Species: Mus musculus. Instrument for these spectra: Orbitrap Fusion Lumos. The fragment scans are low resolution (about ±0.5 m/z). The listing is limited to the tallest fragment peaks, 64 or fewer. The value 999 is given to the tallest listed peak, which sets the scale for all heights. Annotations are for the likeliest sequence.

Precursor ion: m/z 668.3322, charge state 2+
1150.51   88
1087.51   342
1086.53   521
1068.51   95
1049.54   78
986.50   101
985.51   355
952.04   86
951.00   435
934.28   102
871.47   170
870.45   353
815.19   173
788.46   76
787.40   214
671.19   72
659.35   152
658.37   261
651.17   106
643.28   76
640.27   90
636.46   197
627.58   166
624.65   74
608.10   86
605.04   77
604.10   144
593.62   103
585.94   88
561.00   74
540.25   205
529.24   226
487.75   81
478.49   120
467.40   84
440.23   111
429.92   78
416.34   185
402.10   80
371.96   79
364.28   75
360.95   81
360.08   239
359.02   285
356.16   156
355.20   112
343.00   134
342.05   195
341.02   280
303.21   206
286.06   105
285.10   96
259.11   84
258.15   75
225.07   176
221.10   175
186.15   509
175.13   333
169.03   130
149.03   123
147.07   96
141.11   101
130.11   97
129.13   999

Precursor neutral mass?
1334.650 Da. Working: subtract the proton mass 1.00728 from the m/z, then multiply by 2.

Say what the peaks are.
175.13 y1 | 303.21 y2 | 416.34 y3 | 529.24 y4 | 658.37 y5 | 787.40 y6 | 1049.54 y8 | 1150.51 y9 | 186.15 b2 | 402.10 b4 | 285.10 y2-H2O | 169.03 b2-NH3 | 259.11 a3 | 788.46 y6 isotope

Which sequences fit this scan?
GKTDM[+15.9949]EEIIQR
Match confidence: confident

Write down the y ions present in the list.
y1, y2, y3, y4, y5, y6, y8 and y9.

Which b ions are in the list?
b2 and b4.